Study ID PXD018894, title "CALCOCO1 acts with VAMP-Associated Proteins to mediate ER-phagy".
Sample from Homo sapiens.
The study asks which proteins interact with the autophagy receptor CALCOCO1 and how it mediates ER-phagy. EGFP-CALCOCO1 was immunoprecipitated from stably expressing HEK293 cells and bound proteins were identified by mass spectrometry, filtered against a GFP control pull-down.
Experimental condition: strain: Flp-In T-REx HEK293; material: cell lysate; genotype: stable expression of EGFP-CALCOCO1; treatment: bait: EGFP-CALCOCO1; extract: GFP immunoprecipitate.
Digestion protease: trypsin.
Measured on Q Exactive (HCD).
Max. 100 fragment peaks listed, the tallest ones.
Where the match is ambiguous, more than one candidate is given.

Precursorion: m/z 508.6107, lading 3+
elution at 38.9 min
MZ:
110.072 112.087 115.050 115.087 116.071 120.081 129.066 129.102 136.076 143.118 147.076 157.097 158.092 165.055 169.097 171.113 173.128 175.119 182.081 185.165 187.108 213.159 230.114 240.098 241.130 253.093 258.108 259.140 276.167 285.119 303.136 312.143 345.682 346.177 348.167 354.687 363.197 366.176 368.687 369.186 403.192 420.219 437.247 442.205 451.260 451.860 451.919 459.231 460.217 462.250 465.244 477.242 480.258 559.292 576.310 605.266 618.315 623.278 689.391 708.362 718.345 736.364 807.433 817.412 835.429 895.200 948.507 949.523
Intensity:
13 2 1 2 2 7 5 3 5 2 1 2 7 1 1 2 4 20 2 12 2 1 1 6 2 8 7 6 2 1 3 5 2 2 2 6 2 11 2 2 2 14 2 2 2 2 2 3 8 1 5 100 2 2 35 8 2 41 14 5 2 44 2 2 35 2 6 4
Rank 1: [Acetyl]-SQIHDIVLVGGSTR
How sure: 0.90
Mods: acetylation on the N-terminus
Calculated monoisotopic mass: 1522.8104 Da
Mass error: -0.1 ppm
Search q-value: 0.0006
From protein: Heat shock cognate 71 kDa protein (HSPA8, P11142)
Residues: 329-342
Protein's organism: Homo sapiens
Precursor neutral mass: 1522.810 Da
Order not fixed by the main ion series: S1-Q2, I3-D5
Annotated peaks:
| m/z | ion |
|---|---|
| 110.072 | immonium H |
| 112.087 | immonium R-17 |
| 115.050 | int(GG) |
| 129.102 | int(VG-28) |
| 157.097 | int(VG) |
| 158.092 | y1-17 |
| 175.119 | y1 |
| 185.165 | int(IV-28) |
| 213.159 | int(IV) |
| 230.114 | a2 |
| 240.098 | b2-18 |
| 253.093 | int(HD) |
| 258.108 | b2 |
| 259.140 | y2-17 |
| 276.167 | y2 |
| 303.136 | b5-18^2+ |
| 312.143 | b5^2+ |
| 346.177 | y3-17 |
| 363.197 | y3 |
| 366.176 | int(IHD) |
| 368.687 | b6^2+ |
| 403.192 | y4-17 |
| 420.219 | y4 |
| 459.231 | y5-18 |
| 460.217 | y5-17 |
| 465.244 | int(HDIV) |
| 477.242 | y5 |
| 576.310 | y6 |
| 605.266 | b5-18 |
| 623.278 | b5 |
| 689.391 | y7 |
| 718.345 | b6-18 |
| 736.364 | b6 |
| 807.433 | a7 |
| 817.412 | b7-18 |
| 835.429 | b7 |
| 948.507 | b8 |